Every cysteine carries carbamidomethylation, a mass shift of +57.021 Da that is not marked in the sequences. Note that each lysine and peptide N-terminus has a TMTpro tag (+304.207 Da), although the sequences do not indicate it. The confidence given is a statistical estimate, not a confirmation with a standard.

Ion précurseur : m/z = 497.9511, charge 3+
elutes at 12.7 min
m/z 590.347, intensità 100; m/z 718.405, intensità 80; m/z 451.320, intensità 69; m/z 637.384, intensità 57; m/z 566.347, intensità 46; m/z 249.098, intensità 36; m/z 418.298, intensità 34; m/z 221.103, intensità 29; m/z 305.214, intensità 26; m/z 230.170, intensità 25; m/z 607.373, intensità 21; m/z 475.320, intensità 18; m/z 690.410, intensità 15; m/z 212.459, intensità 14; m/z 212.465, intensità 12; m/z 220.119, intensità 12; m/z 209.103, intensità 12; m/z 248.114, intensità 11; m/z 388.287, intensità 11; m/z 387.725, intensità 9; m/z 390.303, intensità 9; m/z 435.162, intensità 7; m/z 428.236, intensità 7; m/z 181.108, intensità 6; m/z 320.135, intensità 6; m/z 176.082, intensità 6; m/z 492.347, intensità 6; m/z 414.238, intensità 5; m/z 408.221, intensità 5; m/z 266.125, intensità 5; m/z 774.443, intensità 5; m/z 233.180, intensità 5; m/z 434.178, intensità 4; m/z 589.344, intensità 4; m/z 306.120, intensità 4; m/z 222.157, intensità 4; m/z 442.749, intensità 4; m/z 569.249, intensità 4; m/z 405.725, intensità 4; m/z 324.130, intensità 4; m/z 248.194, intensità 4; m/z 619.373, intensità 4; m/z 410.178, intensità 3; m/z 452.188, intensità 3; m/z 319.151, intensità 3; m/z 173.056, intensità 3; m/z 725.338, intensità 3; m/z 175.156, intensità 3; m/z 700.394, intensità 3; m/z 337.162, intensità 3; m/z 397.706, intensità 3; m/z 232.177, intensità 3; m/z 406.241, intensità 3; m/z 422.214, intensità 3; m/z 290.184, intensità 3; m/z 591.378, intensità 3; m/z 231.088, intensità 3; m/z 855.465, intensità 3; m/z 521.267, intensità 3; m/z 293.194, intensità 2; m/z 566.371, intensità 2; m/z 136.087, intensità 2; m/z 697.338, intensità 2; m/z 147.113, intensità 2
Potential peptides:
1. LGDQHADK, secure, 99%
Molecular formula: C52[13C]14H108N14[15N]4O20 | Theoretical neutral mass: 1490.8338 Da | Mass error: -1.6 ppm | Matched intensity: 65%
Fragment ions:
590.347 b3
718.405 b4
451.320 y1
637.384 y3
566.347 y2
418.298 b1
305.214 intact tag
475.320 b2
690.410 a4
209.103 int HA
387.725 y4++
390.303 a1
428.236 b5++
181.108 int HA-CO
266.125 int QH
774.443 y4
442.749 y5-H2O++
324.130 int HAD
619.373 y3-H2O
452.188 int DQHA
173.056 int GD
700.394 b4-H2O
337.162 int QHA
855.465 b5
521.267 b7++

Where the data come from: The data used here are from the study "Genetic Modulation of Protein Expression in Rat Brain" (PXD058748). The sample under study is from Rattus norvegicus. Sample details: material: whole brain. Peptides were produced with trypsin as the protease. Instrument and fragmentation method: Orbitrap Fusion, HCD.